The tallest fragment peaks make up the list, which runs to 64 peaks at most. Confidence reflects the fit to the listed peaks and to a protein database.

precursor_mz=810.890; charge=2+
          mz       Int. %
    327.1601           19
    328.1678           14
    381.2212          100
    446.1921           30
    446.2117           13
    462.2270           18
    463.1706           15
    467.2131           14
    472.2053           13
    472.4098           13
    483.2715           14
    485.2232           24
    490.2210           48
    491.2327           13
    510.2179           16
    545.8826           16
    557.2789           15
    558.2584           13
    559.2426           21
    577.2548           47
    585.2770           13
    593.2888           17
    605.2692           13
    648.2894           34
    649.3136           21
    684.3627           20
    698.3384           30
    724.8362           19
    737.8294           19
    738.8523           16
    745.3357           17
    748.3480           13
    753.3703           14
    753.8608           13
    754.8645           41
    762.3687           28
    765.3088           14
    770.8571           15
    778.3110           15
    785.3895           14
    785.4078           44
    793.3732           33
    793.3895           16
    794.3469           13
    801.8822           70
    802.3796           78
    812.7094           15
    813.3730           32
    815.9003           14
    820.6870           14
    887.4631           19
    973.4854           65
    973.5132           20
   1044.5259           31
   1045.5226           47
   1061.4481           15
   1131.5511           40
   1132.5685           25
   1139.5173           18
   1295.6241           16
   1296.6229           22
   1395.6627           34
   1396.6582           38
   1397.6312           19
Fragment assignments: b3 327.16, y3 381.22, a4 462.23, b4-H2O 472.21, b4 490.22, y11-H2O++ 557.28, b5-H2O 559.24, b5 577.25, b6 648.29, y6 684.36, y13++ 698.34, b14++ 737.83, y14-H2O++ 753.37, y14-NH3++ 753.86, y14++ 762.37, y7 785.41, p-H2O++ 801.88, p-NH3++ 802.38, y9 973.49, y10 1044.53, y11 1131.55, b11 1139.52, y13 1395.66, y13 isotope 1396.66
Top candidate: PQTYSASTTTTTPHK (0.99)
PTMs: none
Chemical formula: C69H109N19O26
Theoretical neutral mass: 1619.7791 Da
Explained intensity: 54%
Precursor neutral mass: 1619.765 Da
Termini: one end was not made by the enzyme

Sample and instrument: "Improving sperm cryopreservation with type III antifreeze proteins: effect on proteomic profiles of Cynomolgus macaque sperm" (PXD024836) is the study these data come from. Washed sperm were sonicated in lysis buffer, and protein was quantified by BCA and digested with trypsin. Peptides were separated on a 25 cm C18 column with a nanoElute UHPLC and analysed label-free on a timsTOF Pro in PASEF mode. Conditions of this sample: organism: Macaca fascicularis; material: sperm. Proteins were proteolysed with trypsin. Instrument used: timsTOF Pro.